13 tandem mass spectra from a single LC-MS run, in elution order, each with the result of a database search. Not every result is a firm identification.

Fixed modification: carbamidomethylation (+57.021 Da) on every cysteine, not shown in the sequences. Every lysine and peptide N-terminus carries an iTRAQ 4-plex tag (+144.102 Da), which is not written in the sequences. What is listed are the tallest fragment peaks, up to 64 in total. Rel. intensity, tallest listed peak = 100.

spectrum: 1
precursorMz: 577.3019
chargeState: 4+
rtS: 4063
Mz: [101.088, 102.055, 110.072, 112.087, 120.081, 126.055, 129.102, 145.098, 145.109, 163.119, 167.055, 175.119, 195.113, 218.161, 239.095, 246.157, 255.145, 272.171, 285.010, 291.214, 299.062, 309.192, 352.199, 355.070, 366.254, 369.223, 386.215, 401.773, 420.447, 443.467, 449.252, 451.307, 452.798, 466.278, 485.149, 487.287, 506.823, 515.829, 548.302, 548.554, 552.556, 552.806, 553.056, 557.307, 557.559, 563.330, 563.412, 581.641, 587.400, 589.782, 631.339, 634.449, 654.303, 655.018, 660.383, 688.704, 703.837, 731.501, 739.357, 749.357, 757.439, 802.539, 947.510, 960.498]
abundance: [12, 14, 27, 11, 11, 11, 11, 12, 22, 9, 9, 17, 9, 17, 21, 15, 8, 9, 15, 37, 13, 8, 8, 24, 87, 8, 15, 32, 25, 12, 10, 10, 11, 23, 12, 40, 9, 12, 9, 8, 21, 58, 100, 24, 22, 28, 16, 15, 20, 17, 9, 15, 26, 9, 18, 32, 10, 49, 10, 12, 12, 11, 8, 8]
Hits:
1. TAS(ph)FSESRADEVAPAKK	more likely than not, 75%
2. TASFS(ph)ESRADEVAPAKK	less likely, 15%
3. TASFSES(ph)RADEVAPAKK	less likely, 5%
Too few site-determining ions to place the modification firmly.
Fragment matches (best match): immonium E = 102.055 | immonium R-NH3 = 112.087 | immonium F = 120.081 | whole tag = 145.109 | a1 = 218.161 | b1 = 246.157 | y1 = 291.214 | y4^2 = 366.254 | b3-H3PO4 = 386.215 | y5^2 = 401.773 | y6^2 = 451.307 | y11^3 = 487.287 | y7-H2O^2 = 506.823 | y7^2 = 515.829 | parent-H3PO4^4 = 552.806 | parent-H3PO4^4 13C = 553.056 | y2 = 563.412 | b10-H3PO4^2 = 589.782 | y3 = 634.449 | b11-H3PO4^2 = 654.303 | b12-H3PO4^2 = 703.837 | y4 = 731.501 | b13-H3PO4^2 = 739.357 | b6-H3PO4 = 749.357 | y5 = 802.539

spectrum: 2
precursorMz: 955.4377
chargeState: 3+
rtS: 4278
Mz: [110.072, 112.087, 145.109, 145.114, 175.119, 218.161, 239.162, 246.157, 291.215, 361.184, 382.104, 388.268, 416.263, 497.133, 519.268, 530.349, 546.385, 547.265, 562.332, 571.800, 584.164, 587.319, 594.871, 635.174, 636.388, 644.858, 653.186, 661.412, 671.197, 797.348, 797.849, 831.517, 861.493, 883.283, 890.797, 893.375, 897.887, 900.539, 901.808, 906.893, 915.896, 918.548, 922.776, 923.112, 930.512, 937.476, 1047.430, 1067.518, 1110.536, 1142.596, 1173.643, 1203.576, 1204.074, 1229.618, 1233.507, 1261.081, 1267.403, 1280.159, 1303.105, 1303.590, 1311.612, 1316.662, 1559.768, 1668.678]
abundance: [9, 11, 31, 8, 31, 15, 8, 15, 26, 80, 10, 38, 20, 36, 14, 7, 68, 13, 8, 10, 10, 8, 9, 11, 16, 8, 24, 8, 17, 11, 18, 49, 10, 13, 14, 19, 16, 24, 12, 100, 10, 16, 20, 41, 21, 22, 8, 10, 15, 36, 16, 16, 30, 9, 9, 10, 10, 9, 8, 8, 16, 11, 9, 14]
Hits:
1. TDWSSGDASRPSSDSADS(ph)PKSSLR	more likely than not, 75%
2. TDWSSGDASRPSSDS(ph)ADSPKSSLR	less likely, 10%
Too few site-determining ions to place the modification firmly.
Fragment matches (best match): immonium R-NH3 = 112.087 | whole tag = 145.109 | y1 = 175.119 | a1 = 218.161 | b1 = 246.157 | b2 = 361.184 | y6^2 = 416.263 | a3 = 519.268 | b3 = 547.265 | y10-H3PO4^2 = 587.319 | b14^2 = 797.348 | b14^2 13C = 797.849 | y6 = 831.517 | b7 = 893.375 | y7-H3PO4 = 900.539 | parent-H3PO4^3 = 922.776 | parent-H3PO4^3 13C = 923.112 | y17-H3PO4^2 = 937.476 | y21-H3PO4^2 = 1110.536 | y10-H3PO4 = 1173.643 | y22-H3PO4^2 = 1203.576 | y22-H3PO4^2 13C = 1204.074 | y23-H3PO4^2 = 1261.081 | y14-H3PO4 = 1559.768

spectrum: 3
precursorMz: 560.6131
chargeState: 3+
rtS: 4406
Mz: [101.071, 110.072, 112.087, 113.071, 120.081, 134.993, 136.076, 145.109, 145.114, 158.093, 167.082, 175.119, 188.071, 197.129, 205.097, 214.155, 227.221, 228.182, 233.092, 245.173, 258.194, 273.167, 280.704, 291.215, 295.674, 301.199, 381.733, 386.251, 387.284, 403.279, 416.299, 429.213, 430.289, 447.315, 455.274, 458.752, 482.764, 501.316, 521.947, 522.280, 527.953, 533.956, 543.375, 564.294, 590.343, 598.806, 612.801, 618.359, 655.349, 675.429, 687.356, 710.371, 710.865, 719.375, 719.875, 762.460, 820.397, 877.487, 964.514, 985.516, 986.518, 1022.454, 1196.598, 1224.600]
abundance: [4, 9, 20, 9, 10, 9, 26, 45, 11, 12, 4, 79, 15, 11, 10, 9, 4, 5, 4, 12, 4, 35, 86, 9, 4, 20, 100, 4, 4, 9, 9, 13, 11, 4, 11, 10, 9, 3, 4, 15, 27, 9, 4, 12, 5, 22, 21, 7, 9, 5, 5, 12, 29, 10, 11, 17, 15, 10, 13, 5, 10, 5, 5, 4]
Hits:
1. QLS(ph)YSDSDLKR	almost certain, 99%
Chemical formula: C63[13C]6H115N18[15N]2O26P
Error: +0.2 ppm
Fragment matches: immonium Q = 101.071 | immonium R-NH3 = 112.087 | immonium Y = 136.076 | whole tag = 145.109 | y1-NH3 = 158.093 | y1 = 175.119 | a1 = 245.173 | b1 = 273.167 | y3^2 = 280.704 | y5^2 = 381.733 | b2 = 386.251 | y2-NH3 = 430.289 | y2 = 447.315 | b3-H3PO4 = 455.274 | y7^2 = 482.764 | int. DLK = 501.316 | parent-H3PO4^3 = 527.953 | y3-NH3 = 543.375 | y8^2 = 564.294 | y9-H3PO4^2 = 598.806 | y10-H3PO4^2 = 655.349 | y4 = 675.429 | y5 = 762.460 | b6-H3PO4 = 820.397 | y6 = 877.487 | y7 = 964.514 | b8-H3PO4 = 1022.454 | y9-H3PO4 = 1196.598

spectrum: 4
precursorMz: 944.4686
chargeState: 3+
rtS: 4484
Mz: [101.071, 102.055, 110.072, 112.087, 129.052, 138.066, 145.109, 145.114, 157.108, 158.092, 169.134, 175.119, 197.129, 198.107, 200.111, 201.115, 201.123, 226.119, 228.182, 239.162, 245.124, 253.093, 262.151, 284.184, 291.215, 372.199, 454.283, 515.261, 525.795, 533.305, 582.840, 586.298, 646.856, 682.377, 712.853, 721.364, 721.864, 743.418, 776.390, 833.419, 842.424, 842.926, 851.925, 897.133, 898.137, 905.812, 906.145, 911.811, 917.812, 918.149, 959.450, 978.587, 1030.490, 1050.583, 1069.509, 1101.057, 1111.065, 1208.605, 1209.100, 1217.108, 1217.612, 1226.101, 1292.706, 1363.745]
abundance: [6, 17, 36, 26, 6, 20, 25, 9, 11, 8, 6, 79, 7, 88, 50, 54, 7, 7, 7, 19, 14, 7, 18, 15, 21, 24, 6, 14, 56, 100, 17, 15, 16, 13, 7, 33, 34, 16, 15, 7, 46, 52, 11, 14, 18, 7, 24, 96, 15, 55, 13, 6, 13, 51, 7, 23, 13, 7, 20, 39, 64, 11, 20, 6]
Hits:
1. RPVVTTHDLEAPSRANS(ph)QDSLASR	highly likely, 85%
Chemical formula: C111[13C]3H192N38[15N]O43P
Error: -0.2 ppm
Fragment matches: immonium Q = 101.071 | immonium E = 102.055 | immonium H = 110.072 | immonium R-NH3 = 112.087 | whole tag = 145.109 | y1-H2O = 157.108 | y1-NH3 = 158.092 | int. PV-CO = 169.134 | y1 = 175.119 | int. PV = 197.129 | int. VT = 201.123 | y2-NH3 = 245.124 | int. HD = 253.093 | y2 = 262.151 | b8^2 = 525.795 | y5 = 533.305 | b10^2 = 646.856 | b11^2 = 682.377 | y14-H3PO4^2 = 721.364 | y14-H3PO4^2 13C = 721.864 | y7 = 776.390 | y16-H3PO4^2 = 842.424 | y16-H3PO4^2 13C = 842.926 | parent-H3PO4^3 = 911.811 | y9-H3PO4 = 959.450 | y10-H3PO4 = 1030.490 | b8 = 1050.583 | y20-H3PO4^2 = 1069.509 | b19-H3PO4^2 = 1101.057 | y23-H3PO4^2 = 1217.108 | y23-H3PO4^2 13C = 1217.612 | b10 = 1292.706 | b11 = 1363.745

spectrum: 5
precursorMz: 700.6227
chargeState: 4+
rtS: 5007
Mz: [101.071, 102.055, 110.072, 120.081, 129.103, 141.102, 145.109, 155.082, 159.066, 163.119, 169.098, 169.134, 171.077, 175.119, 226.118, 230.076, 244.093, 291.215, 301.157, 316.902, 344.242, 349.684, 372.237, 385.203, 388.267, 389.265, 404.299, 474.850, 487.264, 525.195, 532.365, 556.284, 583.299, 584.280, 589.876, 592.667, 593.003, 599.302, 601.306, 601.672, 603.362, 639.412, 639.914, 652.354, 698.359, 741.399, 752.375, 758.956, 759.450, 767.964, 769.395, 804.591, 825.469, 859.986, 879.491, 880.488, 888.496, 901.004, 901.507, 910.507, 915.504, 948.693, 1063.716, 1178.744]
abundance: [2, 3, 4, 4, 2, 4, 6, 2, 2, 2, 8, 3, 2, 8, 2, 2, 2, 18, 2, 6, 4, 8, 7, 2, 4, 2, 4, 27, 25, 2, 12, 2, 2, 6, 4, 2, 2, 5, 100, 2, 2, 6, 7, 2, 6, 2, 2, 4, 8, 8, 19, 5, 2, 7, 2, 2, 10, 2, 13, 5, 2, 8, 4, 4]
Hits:
1. GGIDNPAITS(ph)DQEVDDKKIK	highly likely, 90%
2. GGIDNPAIT(ph)SDQEVDDKKIK	less likely, 5%
Too few site-determining ions to place the modification firmly.
Chemical formula: C106[13C]12H200N29[15N]4O42P
Error: +2.4 ppm
Fragment matches (best match): immonium Q = 101.071 | immonium E = 102.055 | int. PA-CO = 141.102 | whole tag = 145.109 | int. PA = 169.098 | int. DN = 230.076 | int. DQ = 244.093 | y1 = 291.215 | y4^3 = 316.902 | a3 = 344.242 | b3 = 372.237 | y2 = 404.299 | y4^2 = 474.850 | b4 = 487.264 | y5^2 = 532.365 | b5-H2O = 583.299 | b5-NH3 = 584.280 | y6^2 = 589.876 | b5 = 601.306 | y7^2 = 639.412 | y7^2 13C = 639.914 | b6 = 698.359 | a7 = 741.399 | b7-NH3 = 752.375 | y9-H2O^2 = 758.956 | y9-NH3^2 = 759.450 | y9^2 = 767.964 | b7 = 769.395 | y10^2 = 825.469 | y11-H3PO4^2 = 859.986 | y12-H3PO4^2 = 910.507 | y4 = 948.693 | y5 = 1063.716 | y6 = 1178.744

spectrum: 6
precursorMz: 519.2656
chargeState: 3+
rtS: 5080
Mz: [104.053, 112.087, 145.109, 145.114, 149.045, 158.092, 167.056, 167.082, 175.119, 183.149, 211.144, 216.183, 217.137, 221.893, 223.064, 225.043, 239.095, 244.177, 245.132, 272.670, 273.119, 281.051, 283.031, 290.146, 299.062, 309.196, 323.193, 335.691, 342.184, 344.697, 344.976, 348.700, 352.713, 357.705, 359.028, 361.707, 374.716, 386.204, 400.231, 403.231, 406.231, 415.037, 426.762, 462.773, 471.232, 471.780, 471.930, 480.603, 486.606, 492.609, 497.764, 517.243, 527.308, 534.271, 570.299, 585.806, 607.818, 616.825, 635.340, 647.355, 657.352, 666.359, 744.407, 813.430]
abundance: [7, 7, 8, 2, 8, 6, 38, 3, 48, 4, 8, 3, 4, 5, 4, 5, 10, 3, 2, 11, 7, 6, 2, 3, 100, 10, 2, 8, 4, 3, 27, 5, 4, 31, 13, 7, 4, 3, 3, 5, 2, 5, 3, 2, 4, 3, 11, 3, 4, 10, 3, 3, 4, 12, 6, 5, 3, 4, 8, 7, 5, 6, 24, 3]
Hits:
1. VSGRTS(ph)PLMLDR	highly likely, 95%
Chemical formula: C59[13C]3H111N19[15N]O22PS
Error: +2.5 ppm
Fragment matches: immonium M = 104.053 | immonium R-NH3 = 112.087 | whole tag = 145.109 | y1-NH3 = 158.092 | y1 = 175.119 | a1 = 216.183 | b1 = 244.177 | b4^2 = 272.670 | y2-NH3 = 273.119 | y2 = 290.146 | b5^2 = 323.193 | int. PLM = 342.184 | b6-H3PO4^2 = 357.705 | y3-NH3 = 386.204 | y3 = 403.231 | b7-H3PO4^2 = 406.231 | b8-H3PO4^2 = 462.773 | parent-H3PO4^3 = 486.606 | y4-NH3 = 517.243 | b4-NH3 = 527.308 | y4 = 534.271 | int. PLMLD = 570.299 | y11-H3PO4^2 = 607.818 | y5 = 647.355 | y6 = 744.407 | y7-H3PO4 = 813.430

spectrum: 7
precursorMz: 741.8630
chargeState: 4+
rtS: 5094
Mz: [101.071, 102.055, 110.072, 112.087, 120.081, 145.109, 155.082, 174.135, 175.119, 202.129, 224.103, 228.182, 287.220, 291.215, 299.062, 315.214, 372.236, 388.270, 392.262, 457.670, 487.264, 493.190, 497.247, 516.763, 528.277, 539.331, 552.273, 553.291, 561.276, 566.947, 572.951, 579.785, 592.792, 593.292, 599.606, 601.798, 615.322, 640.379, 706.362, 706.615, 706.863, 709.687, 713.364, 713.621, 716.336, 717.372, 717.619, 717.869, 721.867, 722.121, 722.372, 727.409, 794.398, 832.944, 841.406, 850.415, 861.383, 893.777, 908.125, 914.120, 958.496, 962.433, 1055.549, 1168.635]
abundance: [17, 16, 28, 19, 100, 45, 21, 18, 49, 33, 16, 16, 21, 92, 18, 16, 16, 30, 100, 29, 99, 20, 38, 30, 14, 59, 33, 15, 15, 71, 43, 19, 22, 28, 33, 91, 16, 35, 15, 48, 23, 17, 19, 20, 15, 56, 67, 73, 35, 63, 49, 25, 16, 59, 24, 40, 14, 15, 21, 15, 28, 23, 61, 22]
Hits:
1. GLGDQSSSRTS(ph)PGRADLPGSSSTFTK	more likely than not, 75%
2. GLGDQS(ph)SSRTSPGRADLPGSSSTFTK	less likely, 15%
Too few site-determining ions to place the modification firmly.
Fragment matches (best match): immonium Q = 101.071 | immonium R-NH3 = 112.087 | immonium F = 120.081 | whole tag = 145.109 | int. PG = 155.082 | a1 = 174.135 | b1 = 202.129 | a2 = 287.220 | y1 = 291.215 | b2 = 315.214 | b3 = 372.236 | y2 = 392.262 | b4 = 487.264 | int. PGRAD = 497.247 | b9^2 = 516.763 | y9^2 = 528.277 | y3 = 539.331 | b16^3 = 599.606 | b11-H3PO4^2 = 601.798 | b5 = 615.322 | y4 = 640.379 | parent-H3PO4^4 = 717.372 | parent-H3PO4^4 13C = 717.619 | parent-H3PO4^4 13C2 = 717.869 | y5 = 727.409 | y15^2 = 832.944 | y8 = 958.496 | y9 = 1055.549 | y10 = 1168.635

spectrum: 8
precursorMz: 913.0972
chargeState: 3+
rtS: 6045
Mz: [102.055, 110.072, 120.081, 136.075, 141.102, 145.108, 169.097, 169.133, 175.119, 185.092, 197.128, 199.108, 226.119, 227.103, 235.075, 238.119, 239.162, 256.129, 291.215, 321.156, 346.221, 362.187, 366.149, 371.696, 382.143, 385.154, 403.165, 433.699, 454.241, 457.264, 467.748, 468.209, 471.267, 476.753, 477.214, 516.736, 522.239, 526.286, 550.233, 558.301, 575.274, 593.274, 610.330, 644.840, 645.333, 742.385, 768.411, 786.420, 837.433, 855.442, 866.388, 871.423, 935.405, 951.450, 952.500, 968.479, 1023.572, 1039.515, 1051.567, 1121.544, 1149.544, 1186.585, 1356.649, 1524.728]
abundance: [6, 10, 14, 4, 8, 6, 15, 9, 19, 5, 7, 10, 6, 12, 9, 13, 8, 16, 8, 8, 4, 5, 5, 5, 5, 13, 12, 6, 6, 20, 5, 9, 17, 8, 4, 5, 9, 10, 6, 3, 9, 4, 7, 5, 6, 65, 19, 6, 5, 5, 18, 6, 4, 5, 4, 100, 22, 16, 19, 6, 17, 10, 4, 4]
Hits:
1. SRS(ph)PVDSPVPASM(ox)FAPEPSSPGAAR	more likely than not, 75%
2. S(ph)RSPVDSPVPASM(ox)FAPEPSSPGAAR	less likely, 20%
Too few site-determining ions to place the modification firmly.
Fragment matches (best match): immonium E = 102.055 | immonium F = 120.081 | int. PA-CO = 141.102 | whole tag = 145.108 | int. PA = 169.097 | int. PV-CO = 169.133 | y1 = 175.119 | int. SP = 185.092 | int. PV = 197.128 | int. PE-CO = 199.108 | int. PGA = 226.119 | int. PE = 227.103 | int. SM(ox) = 235.075 | int. PAS-H2O = 238.119 | int. PAS = 256.129 | int. M(ox)FA = 366.149 | y8^2 = 371.696 | int. SM(ox)F = 382.143 | int. PASM(ox) = 403.165 | b6^2 = 433.699 | y5-NH3 = 454.241 | b3-H3PO4 = 457.264 | b7-H2O^2 = 468.209 | y5 = 471.267 | b8-H3PO4^2 = 476.753 | b7^2 = 477.214 | b8-H2O^2 = 516.736 | b9-H3PO4^2 = 526.286 | int. PASM(ox)F = 550.233 | y6 = 558.301 | b9^2 = 575.274 | b11-H3PO4^2 = 610.330 | y7 = 645.333 | y8 = 742.385 | b6-H3PO4 = 768.411 | b7-H3PO4 = 855.442 | b6 = 866.388 | y9 = 871.423 | b7-H2O = 935.405 | y10-NH3 = 951.450 | b8-H3PO4 = 952.500 | y10 = 968.479 | y11 = 1039.515 | b9-H3PO4 = 1051.567 | a9 = 1121.544 | b9 = 1149.544 | y12 = 1186.585 | y14-CH4SO = 1356.649

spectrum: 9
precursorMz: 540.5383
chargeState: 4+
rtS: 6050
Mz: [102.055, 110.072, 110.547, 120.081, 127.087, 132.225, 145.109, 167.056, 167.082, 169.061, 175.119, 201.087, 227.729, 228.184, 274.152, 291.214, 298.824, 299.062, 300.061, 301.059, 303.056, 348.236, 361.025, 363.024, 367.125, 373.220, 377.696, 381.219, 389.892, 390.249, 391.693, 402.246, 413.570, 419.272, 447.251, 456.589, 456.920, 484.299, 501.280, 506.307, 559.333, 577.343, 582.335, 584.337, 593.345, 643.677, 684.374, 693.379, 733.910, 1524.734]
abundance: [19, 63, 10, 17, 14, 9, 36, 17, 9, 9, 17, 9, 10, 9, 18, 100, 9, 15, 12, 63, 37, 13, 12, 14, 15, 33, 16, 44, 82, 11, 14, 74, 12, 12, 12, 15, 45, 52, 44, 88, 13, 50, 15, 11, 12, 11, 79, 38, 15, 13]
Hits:
1. EVQTS(ph)ELKAEVASQK	more likely than not, 75%
2. EVQT(ph)SELKAEVASQK	less likely, 25%
Too few site-determining ions to place the modification firmly.
Fragment matches (best match): immonium E = 102.055 | whole tag = 145.109 | b1 = 274.152 | y1 = 291.214 | b2 = 373.220 | y2-NH3 = 402.246 | y2 = 419.272 | b3 = 501.280 | y3 = 506.307 | y4-H2O = 559.333 | y4 = 577.343 | b8-H3PO4^2 = 593.345 | b10-H3PO4^2 = 693.379

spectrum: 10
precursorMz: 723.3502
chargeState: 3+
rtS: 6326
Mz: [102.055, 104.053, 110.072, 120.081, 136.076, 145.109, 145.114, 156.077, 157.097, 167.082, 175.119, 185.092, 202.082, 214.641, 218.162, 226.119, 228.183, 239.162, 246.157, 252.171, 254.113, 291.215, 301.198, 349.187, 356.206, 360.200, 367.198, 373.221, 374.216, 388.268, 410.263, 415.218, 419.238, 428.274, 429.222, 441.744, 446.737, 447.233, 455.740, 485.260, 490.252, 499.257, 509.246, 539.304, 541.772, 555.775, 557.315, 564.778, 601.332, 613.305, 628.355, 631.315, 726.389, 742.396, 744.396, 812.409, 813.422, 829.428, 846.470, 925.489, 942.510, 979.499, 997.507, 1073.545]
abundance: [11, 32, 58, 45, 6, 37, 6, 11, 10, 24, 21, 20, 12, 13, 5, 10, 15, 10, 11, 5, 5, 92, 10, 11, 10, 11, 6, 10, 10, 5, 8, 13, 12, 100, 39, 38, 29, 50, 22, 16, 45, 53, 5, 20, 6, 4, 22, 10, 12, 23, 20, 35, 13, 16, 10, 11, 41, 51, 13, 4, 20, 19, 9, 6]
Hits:
1. TNSPSIS(ph)PSMLSNAEHK	highly likely, 95%
Chemical formula: C82[13C]6H147N24[15N]2O33PS
Error: +2.9 ppm
Fragment matches: immonium E = 102.055 | immonium M = 104.053 | immonium H = 110.072 | whole tag = 145.109 | int. SP-CO = 157.097 | int. SP-H2O = 167.082 | int. SP = 185.092 | int. NS = 202.082 | y2^2 = 214.641 | a1 = 218.162 | b1 = 246.157 | y1 = 291.215 | b2 = 360.200 | y2-H2O = 410.263 | y6^2 = 415.218 | a3 = 419.238 | y2 = 428.274 | b3-H2O = 429.222 | b3 = 447.233 | y3-H2O = 539.304 | y3 = 557.315 | b5-H2O = 613.305 | y4 = 628.355 | b5 = 631.315 | b6-H2O = 726.389 | y5 = 742.396 | b6 = 744.396 | y6-NH3 = 812.409 | b7-H3PO4 = 813.422 | y6 = 829.428 | y7-NH3 = 925.489 | y7 = 942.510 | b9-H3PO4 = 997.507 | y8 = 1073.545

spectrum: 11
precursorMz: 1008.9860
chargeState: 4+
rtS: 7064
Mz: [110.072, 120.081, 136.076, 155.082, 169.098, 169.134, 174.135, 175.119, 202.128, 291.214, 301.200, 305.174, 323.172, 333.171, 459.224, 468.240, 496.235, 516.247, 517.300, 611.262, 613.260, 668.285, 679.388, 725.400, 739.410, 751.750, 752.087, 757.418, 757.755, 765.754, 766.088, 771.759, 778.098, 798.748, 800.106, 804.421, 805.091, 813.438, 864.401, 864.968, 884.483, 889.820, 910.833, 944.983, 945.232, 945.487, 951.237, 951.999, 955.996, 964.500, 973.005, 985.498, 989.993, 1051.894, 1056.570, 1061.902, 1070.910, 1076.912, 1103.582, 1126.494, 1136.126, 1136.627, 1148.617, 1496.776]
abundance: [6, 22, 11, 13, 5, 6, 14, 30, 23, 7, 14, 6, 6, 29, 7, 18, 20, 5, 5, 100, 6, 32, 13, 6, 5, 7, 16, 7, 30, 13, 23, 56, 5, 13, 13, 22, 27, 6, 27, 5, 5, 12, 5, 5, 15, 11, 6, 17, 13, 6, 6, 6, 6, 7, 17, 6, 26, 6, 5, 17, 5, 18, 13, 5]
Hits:
1. GMYDGPVFDLTTTPKGGT(ph)PAGSTRGS(ph)PTRPNPPVR	less likely, 25%
2. GMYDGPVFDLTTT(ph)PKGGTPAGSTRGS(ph)PTRPNPPVR	less likely, 20%
3. GMYDGPVFDLTTTPKGGT(ph)PAGS(ph)TRGSPTRPNPPVR	less likely, 10%
4. GMYDGPVFDLTTT(ph)PKGGTPAGS(ph)TRGSPTRPNPPVR	less likely, 5%
Too few site-determining ions to place the modification firmly.
Fragment matches (best match): immonium F = 120.081 | immonium Y = 136.076 | int. GP = 155.082 | int. PA = 169.098 | a1 = 174.135 | y1 = 175.119 | b1 = 202.128 | a2 = 305.174 | b2 = 333.171 | int. PVFD = 459.224 | a3 = 468.240 | b3 = 496.235 | y9^2 = 517.300 | b4 = 611.262 | b5 = 668.285 | y6 = 679.388 | b7 = 864.401 | y17-H3PO4^2 = 864.968 | b9 = 1126.494

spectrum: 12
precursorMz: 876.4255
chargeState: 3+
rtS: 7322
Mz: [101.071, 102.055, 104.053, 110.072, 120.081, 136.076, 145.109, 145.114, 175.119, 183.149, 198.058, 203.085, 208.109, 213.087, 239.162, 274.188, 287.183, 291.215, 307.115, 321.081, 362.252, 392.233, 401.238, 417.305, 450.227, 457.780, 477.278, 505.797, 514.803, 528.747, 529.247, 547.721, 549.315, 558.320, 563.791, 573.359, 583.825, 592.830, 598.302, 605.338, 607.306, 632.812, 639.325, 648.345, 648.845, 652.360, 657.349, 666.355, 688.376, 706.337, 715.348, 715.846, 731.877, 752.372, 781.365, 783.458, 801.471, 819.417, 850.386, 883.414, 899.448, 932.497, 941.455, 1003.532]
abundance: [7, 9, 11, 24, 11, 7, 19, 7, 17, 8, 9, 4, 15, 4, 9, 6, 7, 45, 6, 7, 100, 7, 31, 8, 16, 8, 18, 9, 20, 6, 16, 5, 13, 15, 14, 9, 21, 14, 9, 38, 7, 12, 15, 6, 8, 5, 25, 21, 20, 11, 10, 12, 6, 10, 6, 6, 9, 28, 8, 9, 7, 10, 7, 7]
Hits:
1. KSS(ph)LDLNSSEMAIMM(ox)GADAK	more likely than not, 65%
2. KS(ph)SLDLNSSEMAIMM(ox)GADAK	less likely, 30%
Too few site-determining ions to place the modification firmly.
Fragment matches (best match): immonium E = 102.055 | immonium M = 104.053 | whole tag = 145.109 | int. MA = 203.085 | y1-NH3 = 274.188 | b3-H3PO4^2 = 287.183 | y1 = 291.215 | y2 = 362.252 | b5-H3PO4^2 = 401.238 | b1 = 417.305 | b5^2 = 450.227 | b6-H3PO4^2 = 457.780 | y3 = 477.278 | b7-H3PO4^2 = 514.803 | b8-H3PO4^2 = 558.320 | b7^2 = 563.791 | b3-H3PO4 = 573.359 | b8-H2O^2 = 598.302 | y5 = 605.338 | b8^2 = 607.306 | b10-H3PO4^2 = 666.355 | y6-CH4SO = 688.376 | b10-H2O^2 = 706.337 | b10^2 = 715.348 | b10^2 13C = 715.846 | b11-H3PO4^2 = 731.877 | y6 = 752.372 | b5-H3PO4 = 801.471 | y7-CH4SO = 819.417 | y7 = 883.414 | b5 = 899.448 | y8-CH4SO = 932.497 | y9-CH4SO = 1003.532

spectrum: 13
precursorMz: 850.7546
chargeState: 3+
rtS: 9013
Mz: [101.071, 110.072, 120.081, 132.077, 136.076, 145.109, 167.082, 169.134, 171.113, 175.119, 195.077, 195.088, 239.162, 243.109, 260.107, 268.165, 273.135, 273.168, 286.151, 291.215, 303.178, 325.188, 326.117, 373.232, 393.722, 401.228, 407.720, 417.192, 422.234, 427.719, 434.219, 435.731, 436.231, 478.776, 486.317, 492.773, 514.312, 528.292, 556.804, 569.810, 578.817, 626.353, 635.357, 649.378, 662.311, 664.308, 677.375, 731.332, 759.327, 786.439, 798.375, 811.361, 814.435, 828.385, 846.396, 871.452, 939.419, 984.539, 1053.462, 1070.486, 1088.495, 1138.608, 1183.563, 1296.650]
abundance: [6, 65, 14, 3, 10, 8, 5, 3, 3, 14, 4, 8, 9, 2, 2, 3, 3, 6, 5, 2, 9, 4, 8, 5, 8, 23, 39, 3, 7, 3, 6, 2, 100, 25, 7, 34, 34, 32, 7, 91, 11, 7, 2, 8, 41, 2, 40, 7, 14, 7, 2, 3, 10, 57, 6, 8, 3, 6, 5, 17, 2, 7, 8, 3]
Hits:
1. QGAIYHGLATLLNQPS(ph)PMMQR	almost certain, 99%
Chemical formula: C105[13C]3H177N31[15N]O33PS2
Error: +0.5 ppm
Fragment matches: immonium Q = 101.071 | immonium H = 110.072 | immonium Y = 136.076 | whole tag = 145.109 | int. GL = 171.113 | y1 = 175.119 | int. HG = 195.088 | int. NQ = 243.109 | int. MQ = 260.107 | b1 = 273.168 | y2-NH3 = 286.151 | y2 = 303.178 | a3 = 373.232 | b3 = 401.228 | b6^2 = 407.720 | y3-NH3 = 417.192 | b7-NH3^2 = 427.719 | y3 = 434.219 | b7^2 = 436.231 | a4 = 486.317 | b8^2 = 492.773 | b4 = 514.312 | b9^2 = 528.292 | b10-H2O^2 = 569.810 | b10^2 = 578.817 | b11-H2O^2 = 626.353 | b11^2 = 635.357 | a5 = 649.378 | y5 = 662.311 | b5 = 677.375 | y6-H3PO4 = 731.332 | a6 = 786.439 | b6 = 814.435 | y7-H3PO4 = 828.385 | b7 = 871.452 | b8 = 984.539 | y9-H3PO4 = 1070.486 | b10-H2O = 1138.608 | y10-H3PO4 = 1183.563 | y11-H3PO4 = 1296.650

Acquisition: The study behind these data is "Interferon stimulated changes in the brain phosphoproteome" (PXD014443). The origin of the sample is Mus musculus. Recorded for this sample: material: primary astrocytes; extract: singly phosphorylated peptides; fraction: 2. The proteins were cleaved with trypsin. These spectra were measured on Q Exactive.